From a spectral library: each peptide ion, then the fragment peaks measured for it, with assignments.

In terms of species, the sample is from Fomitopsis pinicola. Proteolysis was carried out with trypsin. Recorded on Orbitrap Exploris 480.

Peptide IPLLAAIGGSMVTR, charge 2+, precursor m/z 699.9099
120.081	75	?
129.103	64	?
130.065	44	?
136.076	99	?
147.113	42	?
157.134	134	?
159.092	286	?
174.604	37	?
175.119	55	y1
179.176	41	?
183.150	107	a2
185.129	83	?
211.145	188	b2
216.694	35	?
226.545	999	?
226.576	99	?
227.176	39	?
233.166	43	?
244.165	87	?
297.149	36	?
324.228	128	b3
536.409	36	?
549.359	41	?
618.841	50	?
707.349	156	y7
820.431	111	y8
855.493	98	?
891.476	149	y9
962.514	202	y10
1041.597	78	?
1075.597	98	y11
1076.580	61	?
1188.668	67	y12
How sure: 0.99